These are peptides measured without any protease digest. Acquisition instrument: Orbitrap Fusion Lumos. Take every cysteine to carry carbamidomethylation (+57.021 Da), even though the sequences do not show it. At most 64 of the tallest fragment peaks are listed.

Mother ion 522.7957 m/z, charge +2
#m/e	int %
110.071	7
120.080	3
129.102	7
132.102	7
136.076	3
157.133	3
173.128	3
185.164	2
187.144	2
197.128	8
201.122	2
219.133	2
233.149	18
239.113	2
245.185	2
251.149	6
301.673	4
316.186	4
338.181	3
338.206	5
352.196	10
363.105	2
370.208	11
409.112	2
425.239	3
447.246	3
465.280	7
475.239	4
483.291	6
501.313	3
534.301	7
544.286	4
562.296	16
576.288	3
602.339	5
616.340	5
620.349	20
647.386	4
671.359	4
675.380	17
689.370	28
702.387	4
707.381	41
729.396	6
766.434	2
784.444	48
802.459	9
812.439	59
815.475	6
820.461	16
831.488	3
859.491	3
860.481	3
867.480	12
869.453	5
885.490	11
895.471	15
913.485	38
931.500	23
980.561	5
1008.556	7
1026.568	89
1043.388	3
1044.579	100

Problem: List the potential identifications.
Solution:
1) (-17.03)-QLLSHLHTL [0.99]

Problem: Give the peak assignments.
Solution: imm. H (110.071); y(1)+ (132.102); int. LS-CO (173.128); a(2)+ (197.128); int. LS (201.122); y(2)+ (233.149); int. HT (239.113); int. HL (251.149); y(5)-H2O++ (301.673); int. LSH (338.181); b(3)+ (338.206); y(3)-H2O+ (352.196); y(3)+ (370.208); b(4)+ (425.239); y(4)-H2O+ (465.280); int. SHLH (475.239); y(4)+ (483.291); a(5)+ (534.301); b(5)-H2O+ (544.286); b(5)+ (562.296); y(5)-H2O+ (602.339); y(5)+ (620.349); a(6)+ (647.386); b(6)+ (675.380); y(6)-H2O+ (689.370); y(6)+ (707.381); a(7)+ (784.444); y(7)-H2O+ (802.459); b(7)+ (812.439); y(7)+ (820.461); a(8)+ (885.490); b(8)-H2O+ (895.471); b(8)+ (913.485); prec+ (1044.579)

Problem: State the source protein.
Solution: Mediator of RNA polymerase II transcription subunit 23 (MED23, Q9ULK4, Homo sapiens), residues 622 to 630.

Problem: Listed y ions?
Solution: y1, y2, y3, y4, y5, y6 and y7.

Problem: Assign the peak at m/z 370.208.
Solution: m/z: 370.208 | Ion: y(3)+ | Description: the last 3 residues (HTL), charge 1+

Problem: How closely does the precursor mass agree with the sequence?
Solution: Calculated m/z 522.7955 implies an error of +0.4 ppm.